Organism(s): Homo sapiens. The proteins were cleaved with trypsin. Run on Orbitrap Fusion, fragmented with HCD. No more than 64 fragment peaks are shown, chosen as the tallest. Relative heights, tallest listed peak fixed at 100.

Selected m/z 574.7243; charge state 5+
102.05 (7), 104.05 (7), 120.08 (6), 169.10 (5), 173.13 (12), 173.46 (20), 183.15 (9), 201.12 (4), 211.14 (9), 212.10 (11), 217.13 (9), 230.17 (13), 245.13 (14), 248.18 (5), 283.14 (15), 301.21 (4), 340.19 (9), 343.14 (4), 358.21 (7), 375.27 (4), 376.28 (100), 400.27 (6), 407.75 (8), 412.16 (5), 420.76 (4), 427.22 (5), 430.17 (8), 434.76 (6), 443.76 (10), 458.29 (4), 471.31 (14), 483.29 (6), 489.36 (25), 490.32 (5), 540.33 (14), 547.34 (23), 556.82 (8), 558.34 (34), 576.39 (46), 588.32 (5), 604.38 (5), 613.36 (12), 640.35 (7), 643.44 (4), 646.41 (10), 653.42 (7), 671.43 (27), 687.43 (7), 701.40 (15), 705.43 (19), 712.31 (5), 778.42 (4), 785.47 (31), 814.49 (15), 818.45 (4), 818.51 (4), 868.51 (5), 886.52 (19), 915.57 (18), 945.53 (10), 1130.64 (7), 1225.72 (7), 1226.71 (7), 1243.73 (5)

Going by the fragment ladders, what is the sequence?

The 5+ precursor ion, m/z 574.7243, has neutral mass 2868.585 Da.

Beginning at water plus a proton (19.018), read the y ions from the C-terminus:
y1 376.28: +357.26 = K(+229.16)
y2 489.36: +113.08 = L/I
y3 576.39: +87.03 = S
y4 705.43: +129.04 = E
y5 818.51: +113.08 = L/I
y6 915.57: +97.06 = P
What remains between the final y ion and the whole peptide (MH+)? 1954.02 = a gap of unknown composition

b ladder (N-terminus first), start = proton (1.007):
b1 301.21: +300.20 = A with the terminal +229.16
b2 400.27: +99.06 = V
b3 471.31: +71.04 = A
b4 558.34: +87.03 = S
b5 671.43: +113.09 = L/I
b6 785.47: +114.04 = N
b7 886.52: +101.05 = T
b9 1130.64: +244.12 = a gap that fits F + P, or L/I + M (order open)
b10 1243.73: +113.09 = L/I

Joining the ladders at b 1243.73 and y 915.57: 711.30 = a gap of unknown composition

What the steps support is [+229.1629]-AVASLNT{244.12}L{711.30}PLESLK[+229.1629]; they leave the rest open. Each L may be isoleucine.

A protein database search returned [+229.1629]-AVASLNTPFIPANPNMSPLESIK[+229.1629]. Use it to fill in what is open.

244.12 Da is PF, whose residues add up to 244.121.
711.30 Da is PANPNMS, whose residues add up to 711.301.
Whole peptide: calculated 2868.582 Da, measured 2868.585.

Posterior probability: 0.99
Assignments:
* 376.28 = y1
* 489.36 = y2
* 576.39 = y3
* 705.43 = y4
* 818.51 = y5
* 915.57 = y6
* 458.29 = y6²⁺
* 301.21 = b1
* 400.27 = b2
* 471.31 = b3
* 558.34 = b4
* 671.43 = b5
* 785.47 = b6
* 886.52 = b7
* 1130.64 = b9
* 1243.73 = b10
* 687.43 = y4-H2O
* 540.33 = b4-H2O
* 653.42 = b5-H2O
* 868.51 = b7-H2O
* 1225.72 = b10-H2O
* 643.44 = a5
* 169.10 = internal-PA
* 173.13 = internal-SL-CO
* 183.15 = internal-IP-CO
* 201.12 = internal-SL
* 211.14 = internal-IP
* 212.10 = internal-NP
* 217.13 = internal-PF-CO
* 245.13 = internal-PF
* 283.14 = internal-PAN
* 340.19 = internal-PLE
* 343.14 = internal-PNM
* 358.21 = internal-PFI
* 427.22 = internal-SPLE
* 430.17 = internal-PNMS
* 102.05 = E immonium
* 104.05 = M immonium
* 120.08 = F immonium
* 230.17 = cleaved tag
* 1226.71 = b10-H2O iso1